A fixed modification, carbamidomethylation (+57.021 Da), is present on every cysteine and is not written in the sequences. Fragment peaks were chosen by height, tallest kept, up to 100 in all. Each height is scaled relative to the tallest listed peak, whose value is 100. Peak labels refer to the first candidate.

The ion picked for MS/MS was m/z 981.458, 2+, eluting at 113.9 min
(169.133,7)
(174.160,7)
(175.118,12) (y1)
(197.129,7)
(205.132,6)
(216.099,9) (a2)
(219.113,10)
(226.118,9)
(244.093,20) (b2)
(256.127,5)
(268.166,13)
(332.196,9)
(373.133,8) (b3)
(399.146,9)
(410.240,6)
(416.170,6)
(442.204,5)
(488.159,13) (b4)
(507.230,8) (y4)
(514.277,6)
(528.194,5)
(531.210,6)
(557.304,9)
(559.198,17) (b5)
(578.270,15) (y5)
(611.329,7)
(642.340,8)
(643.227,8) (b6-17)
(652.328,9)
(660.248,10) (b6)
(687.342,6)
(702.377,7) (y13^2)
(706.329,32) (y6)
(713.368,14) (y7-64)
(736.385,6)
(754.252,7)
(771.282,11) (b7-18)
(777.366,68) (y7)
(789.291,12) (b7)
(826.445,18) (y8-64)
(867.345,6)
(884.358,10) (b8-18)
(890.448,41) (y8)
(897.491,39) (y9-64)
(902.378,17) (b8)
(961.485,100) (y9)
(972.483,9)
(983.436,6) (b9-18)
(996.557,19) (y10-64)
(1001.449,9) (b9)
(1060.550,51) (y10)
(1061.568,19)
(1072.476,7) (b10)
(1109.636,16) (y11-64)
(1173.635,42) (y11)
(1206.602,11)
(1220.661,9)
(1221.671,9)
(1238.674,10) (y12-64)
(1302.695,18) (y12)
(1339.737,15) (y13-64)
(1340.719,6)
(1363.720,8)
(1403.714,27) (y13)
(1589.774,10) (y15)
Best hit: NEEDATELVALAQAM[+15.9949]NAR, near certain
Mods: oxidation on M15
Formula: C79H132N24O32S
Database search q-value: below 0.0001
Source protein: Ubiquitin-like modifier-activating enzyme 1 (Uba1, G3IBG3)
Organism: Cricetulus griseus

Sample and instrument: Sample species: Cricetulus griseus. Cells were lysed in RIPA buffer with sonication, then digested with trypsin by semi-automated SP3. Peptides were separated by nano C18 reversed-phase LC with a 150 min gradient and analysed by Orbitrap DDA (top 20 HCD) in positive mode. Sample conditions: strain: CHO-K1 (monoclonal antibody producing); material: cells; medium: SFM-II; treatment: temperature shift to 31 °C. Proteins were digested with trypsin. Setup: Orbitrap Eclipse, HCD.